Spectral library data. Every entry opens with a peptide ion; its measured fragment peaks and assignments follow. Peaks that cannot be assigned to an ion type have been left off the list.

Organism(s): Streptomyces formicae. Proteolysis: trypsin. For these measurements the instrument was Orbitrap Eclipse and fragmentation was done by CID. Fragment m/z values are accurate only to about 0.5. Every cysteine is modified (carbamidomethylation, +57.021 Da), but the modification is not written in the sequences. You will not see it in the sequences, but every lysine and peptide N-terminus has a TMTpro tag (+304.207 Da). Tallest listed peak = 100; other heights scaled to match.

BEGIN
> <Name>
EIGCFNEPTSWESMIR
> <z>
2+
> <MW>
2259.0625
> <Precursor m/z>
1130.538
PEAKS
434.20	37 (b1)
506.28	28 (y4)
547.35	19 (b2)
604.43	12 (b3)
764.28	14 (b4)
908.38	15 (y7)
911.50	14 (b5)
1025.46	27 (b6)
1106.49	100 (y9)
1154.53	61 (b7)
1218.51	9 (y10-NH3)
1235.49	11 (y10)
1349.51	11 (y11)
1352.65	10 (b9)
1353.58	10 (b9 13C)
1496.62	11 (y12)
1713.58	16 (y14)
1826.74	11 (y15)
END
Reliability: 99%

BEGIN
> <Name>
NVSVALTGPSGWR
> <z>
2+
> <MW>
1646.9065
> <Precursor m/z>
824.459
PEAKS
419.24	50 (b1)
490.27	20 (a2)
518.29	31 (b2)
602.26	12 (y5)
605.35	31 (b3)
642.32	12 (y6-NH3)
659.26	42 (y6)
686.41	15 (b4-H2O)
704.39	36 (b4)
743.38	9 (y7-NH3)
760.42	31 (y7)
775.45	50 (b5)
815.40	56 (precursor-H2O²⁺)
873.45	33 (y8)
888.50	58 (b6)
944.44	55 (y9)
945.49	13 (y9 13C)
989.55	38 (b7)
1043.55	32 (y10)
1046.60	18 (b8)
1130.58	100 (y11)
1131.48	14 (y11 13C)
1229.60	57 (y12)
1287.65	9 (b11)
1473.72	12 (b12)
END
Reliability: 99%

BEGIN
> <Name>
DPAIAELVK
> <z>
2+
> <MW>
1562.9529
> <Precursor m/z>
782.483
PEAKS
420.23	56 (b1)
451.33	26 (y1)
550.39	16 (y2)
588.33	5 (b3)
663.45	13 (y3)
701.41	16 (b4)
772.39	5 (b5)
773.45	10 (precursor-H2O²⁺)
792.51	6 (y4)
863.51	20 (y5)
901.56	12 (b6)
976.65	6 (y6)
1014.61	15 (b7)
1113.59	21 (b8)
1144.72	100 (y8)
1145.66	10 (y8 13C)
END
Reliability: 99%

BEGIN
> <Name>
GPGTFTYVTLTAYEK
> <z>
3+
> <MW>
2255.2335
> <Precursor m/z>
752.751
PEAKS
451.31	74 (y1)
452.20	10 (y1 13C)
564.32	43 (b8²⁺)
580.35	64 (y2)
581.34	9 (y2 13C)
605.80	35 (b9-H2O²⁺ or y8-H2O²⁺)
614.82	30 (y8²⁺ or b9²⁺)
662.35	88 (b10-H2O²⁺)
712.87	100 (b11-H2O²⁺)
721.83	37 (b11²⁺)
725.35	8 (y3-H2O)
743.45	96 (y3)
744.37	20 (y3 13C)
814.46	24 (y4)
815.32	15 (y4 13C)
838.86	47 (b13²⁺)
903.42	21 (b14²⁺)
915.53	19 (y5)
1028.52	14 (b7 or y6)
1127.56	18 (b8)
1341.71	7 (b10)
END
Reliability: 99%